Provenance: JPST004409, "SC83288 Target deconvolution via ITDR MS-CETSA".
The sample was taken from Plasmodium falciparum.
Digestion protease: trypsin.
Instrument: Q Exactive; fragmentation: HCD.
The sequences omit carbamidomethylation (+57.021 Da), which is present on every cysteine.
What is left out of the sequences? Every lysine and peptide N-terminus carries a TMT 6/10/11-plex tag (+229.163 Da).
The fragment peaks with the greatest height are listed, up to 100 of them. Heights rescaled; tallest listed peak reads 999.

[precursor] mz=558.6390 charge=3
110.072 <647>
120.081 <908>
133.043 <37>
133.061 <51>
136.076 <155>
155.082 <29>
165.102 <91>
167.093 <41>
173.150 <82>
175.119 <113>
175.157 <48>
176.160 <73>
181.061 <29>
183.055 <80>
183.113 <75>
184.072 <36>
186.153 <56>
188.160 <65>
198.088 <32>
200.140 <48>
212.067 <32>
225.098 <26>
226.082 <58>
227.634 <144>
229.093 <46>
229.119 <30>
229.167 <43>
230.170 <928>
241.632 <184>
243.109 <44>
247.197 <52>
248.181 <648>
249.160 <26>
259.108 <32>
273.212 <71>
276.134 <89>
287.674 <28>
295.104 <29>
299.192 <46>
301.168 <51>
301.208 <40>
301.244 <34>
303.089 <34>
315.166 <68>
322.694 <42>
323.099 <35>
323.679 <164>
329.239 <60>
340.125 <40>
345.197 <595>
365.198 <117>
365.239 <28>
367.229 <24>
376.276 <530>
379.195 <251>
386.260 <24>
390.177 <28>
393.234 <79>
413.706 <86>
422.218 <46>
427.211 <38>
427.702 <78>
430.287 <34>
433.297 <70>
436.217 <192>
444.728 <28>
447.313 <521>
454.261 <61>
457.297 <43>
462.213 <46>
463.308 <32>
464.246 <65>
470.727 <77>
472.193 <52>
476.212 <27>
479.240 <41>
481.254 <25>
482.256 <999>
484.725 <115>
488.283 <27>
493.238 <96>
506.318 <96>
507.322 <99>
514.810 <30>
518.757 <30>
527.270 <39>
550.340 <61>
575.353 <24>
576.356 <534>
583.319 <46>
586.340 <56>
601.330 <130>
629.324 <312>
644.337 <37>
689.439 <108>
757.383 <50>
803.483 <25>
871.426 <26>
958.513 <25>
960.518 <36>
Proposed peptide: DHFQNNIEAK
Est. probability: 0.99
Modified residues: only the fixed ones
Precursor error: +0.8 ppm
Share of listed intensity explained: 64%
Backbone bonds with an ion: 9 of 9
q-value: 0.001
Source protein: tyrosine--tRNA ligase (PF3D7_0807900, Q8IAR7)
Position in protein: 351-360
Protein's organism: Plasmodium falciparum
Neutral mass: 1672.895 Da
Order taken from the database: none
Fragment matches: imm. H 110.072; imm. F 120.081; int NN 229.093; whole tag 230.170; b2^2+ 241.632; int QN 243.109; int FQ 276.134; b3^2+ 315.166; b1 345.197; y1 376.276; b4^2+ 379.195; int FQN 390.177; b5-H2O^2+ 427.211; b5-NH3^2+ 427.702; y2-NH3 430.287; b5^2+ 436.217; y2 447.313; a2 454.261; b2-H2O 464.246; b2 482.256; b6-NH3^2+ 484.725; b6^2+ 493.238; y3 576.356; a3 601.330; b3 629.324; y4 689.439; b4 757.383; y5 803.483; b5 871.426